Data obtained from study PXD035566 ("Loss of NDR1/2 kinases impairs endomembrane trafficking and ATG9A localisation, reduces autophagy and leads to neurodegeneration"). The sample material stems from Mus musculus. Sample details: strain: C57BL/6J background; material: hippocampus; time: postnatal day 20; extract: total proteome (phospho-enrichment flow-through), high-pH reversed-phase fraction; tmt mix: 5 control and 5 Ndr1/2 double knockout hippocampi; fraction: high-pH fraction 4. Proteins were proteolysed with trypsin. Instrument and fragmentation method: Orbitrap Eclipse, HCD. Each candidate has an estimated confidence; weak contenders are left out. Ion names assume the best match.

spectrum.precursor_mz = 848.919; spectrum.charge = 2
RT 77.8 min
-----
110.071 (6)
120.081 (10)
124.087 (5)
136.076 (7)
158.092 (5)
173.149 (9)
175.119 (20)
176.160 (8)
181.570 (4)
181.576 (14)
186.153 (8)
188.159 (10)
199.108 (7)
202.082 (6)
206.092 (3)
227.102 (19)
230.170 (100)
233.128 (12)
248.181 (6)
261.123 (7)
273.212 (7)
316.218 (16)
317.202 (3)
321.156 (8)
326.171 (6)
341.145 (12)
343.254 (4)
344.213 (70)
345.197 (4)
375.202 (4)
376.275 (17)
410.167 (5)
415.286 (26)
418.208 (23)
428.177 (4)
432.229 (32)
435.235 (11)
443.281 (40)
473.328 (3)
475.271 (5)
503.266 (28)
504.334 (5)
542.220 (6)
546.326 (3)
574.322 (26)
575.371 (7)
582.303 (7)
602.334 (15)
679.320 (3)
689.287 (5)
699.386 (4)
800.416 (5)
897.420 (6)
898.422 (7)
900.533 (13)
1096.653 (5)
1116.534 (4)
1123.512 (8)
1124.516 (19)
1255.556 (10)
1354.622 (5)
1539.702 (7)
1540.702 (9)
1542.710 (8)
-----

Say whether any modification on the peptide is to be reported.
Yes. On the peptide: a TMT 6/10/11-plex tag on the N-terminus.

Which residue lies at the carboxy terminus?
Arginine, written R.

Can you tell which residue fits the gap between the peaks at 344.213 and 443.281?
It works out to 99.068, which fits valine (V) (residue mass 99.068).

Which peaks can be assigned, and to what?
cleaved tag	230.170
b1	344.213
b2	443.281
a2	415.286
b3	574.322
y3-NH3	418.208
y1	175.119
a1	316.218
int(PEN)	341.145
y3	435.235
immonium F	120.081
y9	1123.512
y2-NH3	321.156
immonium Y	136.076
y4	582.303
y7	897.420
int(PENSN)	542.220
y1-NH3	158.092
b5	800.416
int(PENSNF)	689.287
int(PENS)	428.177
y5-NH3	679.320
a3	546.326

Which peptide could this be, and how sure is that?
(+229.16)-NVMPENSNFPYR
Certainty: confident, 99%
Other candidates: none close
Looks chimeric with: (+229.16)-SDAVPVPEVAQK(+229.16), 2+, precursor 849.49. Ions: y1 376.275, b2 432.229, b3 503.266, y2 504.334, y3 575.371, b4 602.334, b5 699.386, y6 900.533, y8 1096.653